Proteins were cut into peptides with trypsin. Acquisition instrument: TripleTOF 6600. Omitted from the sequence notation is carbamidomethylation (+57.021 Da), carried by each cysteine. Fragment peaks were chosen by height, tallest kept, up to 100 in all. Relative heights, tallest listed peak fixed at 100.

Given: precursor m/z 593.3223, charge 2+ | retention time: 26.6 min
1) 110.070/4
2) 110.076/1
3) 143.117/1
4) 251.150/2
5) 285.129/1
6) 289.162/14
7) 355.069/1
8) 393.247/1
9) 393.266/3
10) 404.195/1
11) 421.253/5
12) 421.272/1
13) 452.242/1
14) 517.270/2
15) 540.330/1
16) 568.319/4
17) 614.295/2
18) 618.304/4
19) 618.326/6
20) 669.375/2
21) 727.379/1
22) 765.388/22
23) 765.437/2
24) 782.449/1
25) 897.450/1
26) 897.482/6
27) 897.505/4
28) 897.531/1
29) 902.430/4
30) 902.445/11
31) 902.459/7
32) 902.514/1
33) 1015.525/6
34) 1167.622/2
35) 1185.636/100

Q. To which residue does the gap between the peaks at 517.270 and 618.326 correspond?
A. It works out to 101.056, which fits threonine (T) (residue mass 101.048).

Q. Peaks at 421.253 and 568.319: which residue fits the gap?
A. The separation is 147.066, consistent with phenylalanine (F) at residue mass 147.068.

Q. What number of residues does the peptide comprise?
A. It has 10 residues.

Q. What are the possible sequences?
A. GLLHFTLDNR, probability 99%

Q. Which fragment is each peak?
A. imm H 110.070 | a2 143.117 | y2 289.162 | y3 404.195 | b4 421.253 | y4 517.270 | a5 540.330 | b5 568.319 | y5 618.326 | b6 669.375 | y6 765.388 | b7 782.449 | b8 897.482 | y7 902.445 | y8 1015.525 | prec 1185.636

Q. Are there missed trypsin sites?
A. No, none.

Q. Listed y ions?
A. y2, y3, y4, y5, y6, y7 and y8.

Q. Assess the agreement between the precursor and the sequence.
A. The computed m/z is 593.3224; the error is therefore -0.1 ppm.

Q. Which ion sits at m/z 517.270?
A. For m/z 517.270, the assignment is y4: the last 4 residues (LDNR), charge 1+.